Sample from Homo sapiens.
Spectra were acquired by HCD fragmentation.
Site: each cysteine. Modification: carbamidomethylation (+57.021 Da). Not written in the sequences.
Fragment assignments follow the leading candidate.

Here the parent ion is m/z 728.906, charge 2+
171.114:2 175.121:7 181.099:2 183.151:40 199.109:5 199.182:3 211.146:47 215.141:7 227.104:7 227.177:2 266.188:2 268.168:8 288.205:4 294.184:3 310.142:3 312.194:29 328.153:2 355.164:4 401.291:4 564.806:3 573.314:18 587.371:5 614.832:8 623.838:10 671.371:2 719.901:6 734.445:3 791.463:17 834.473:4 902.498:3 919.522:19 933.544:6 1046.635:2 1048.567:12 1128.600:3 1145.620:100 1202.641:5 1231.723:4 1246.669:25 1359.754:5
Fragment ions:
- y1 +R, 175.12
- y2 +L, 288.21
- y3 +L, 401.29
- y4 +W, 587.37
- y5 +F, 734.45
- y6 +G, 791.46
- y7 +Q, 919.52
- y8 +E, 1048.57
- y9 +P, 1145.62
- y9++, 573.31
- y10 +T, 1246.67
- y10++, 623.84
- y11 +L, 1359.75
- b2 +PL, 211.15
- b3 +T, 312.19
- y7-NH3, 902.50
- y9-NH3, 1128.60
- y9-NH3++, 564.81
- y10-H2O++, 614.83
- y11-H2O++, 671.37
- b3-H2O, 294.18
- a2, 183.15
- p-H2O++, 719.90
- internal TP-CO, 171.11
- internal TP-H2O, 181.10
- internal TP, 199.11
- internal LL-CO, 199.18
- internal LT, 215.14
- internal PE, 227.10
- internal LL, 227.18
- internal TPE-H2O, 310.14
- internal TPE, 328.15
- internal PEQ, 355.16
Shortlist:
#1 PLTPEQGFWLLR: high
Calculated monoisotopic mass: 1455.7874 Da
Intensity explained: 93%
Taxon: Homo sapiens
Measured neutral mass: 1455.797 Da
Stretches of unproven order: none